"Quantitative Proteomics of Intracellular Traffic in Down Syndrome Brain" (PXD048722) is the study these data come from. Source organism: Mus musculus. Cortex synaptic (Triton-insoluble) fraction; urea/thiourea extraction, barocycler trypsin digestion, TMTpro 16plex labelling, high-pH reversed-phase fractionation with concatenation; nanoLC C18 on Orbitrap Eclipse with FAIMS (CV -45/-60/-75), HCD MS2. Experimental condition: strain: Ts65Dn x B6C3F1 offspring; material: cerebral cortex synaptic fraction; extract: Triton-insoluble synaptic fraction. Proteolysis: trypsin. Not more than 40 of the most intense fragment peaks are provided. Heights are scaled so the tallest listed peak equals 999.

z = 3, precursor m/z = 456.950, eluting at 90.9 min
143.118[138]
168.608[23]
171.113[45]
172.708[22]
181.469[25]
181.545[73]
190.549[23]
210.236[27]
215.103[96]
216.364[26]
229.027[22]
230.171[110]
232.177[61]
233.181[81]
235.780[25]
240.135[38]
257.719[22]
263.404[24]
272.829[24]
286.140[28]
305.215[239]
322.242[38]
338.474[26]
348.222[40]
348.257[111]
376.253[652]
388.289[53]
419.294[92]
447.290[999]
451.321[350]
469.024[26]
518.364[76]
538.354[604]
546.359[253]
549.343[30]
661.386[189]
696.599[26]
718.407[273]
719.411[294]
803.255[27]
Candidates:
1) [+304.2071]-AAVDGLSK[+304.2071] | firm
Chemical formula: C48[13C]14H107N11[15N]4O18 | Calculated mass: 1367.8270 Da | Intensity explained: 78% | Cleavages seen: 7 of 7 | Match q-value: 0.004 | Protein match: Aminoacyl tRNA synthase complex-interacting multifunctional protein 2 (Aimp2, Q8R010) | Protein positions: 71-78 | Taxon: Mus musculus | Order not fixed by the main ion series: none
Annotated peaks:
143.118[138] "internal AV-CO"
168.608[23] "unknown"
171.113[45] "internal AV"
172.708[22] "unknown"
181.469[25] "unknown"
181.545[73] "unknown"
190.549[23] "unknown"
210.236[27] "unknown"
215.103[96] "internal VD"
216.364[26] "unknown"
229.027[22] "unknown"
230.171[110] "unknown"
232.177[61] "unknown"
233.181[81] "unknown"
235.780[25] "unknown"
240.135[38] "unknown"
257.719[22] "unknown"
263.404[24] "unknown"
272.829[24] "unknown"
286.140[28] "internal AVD"
305.215[239] "intact tag"
322.242[38] "unknown"
338.474[26] "unknown"
348.222[40] "unknown"
348.257[111] "a1+"
376.253[652] "b1+"
388.289[53] "unknown"
419.294[92] "a2+"
447.290[999] "b2+"
451.321[350] "y1+"
469.024[26] "unknown"
518.364[76] "a3+"
538.354[604] "y2+"
546.359[253] "b3+"
549.343[30] "unknown"
661.386[189] "b4+"
696.599[26] "unknown"
718.407[273] "b5+"
719.411[294] "unknown"
803.255[27] "unknown"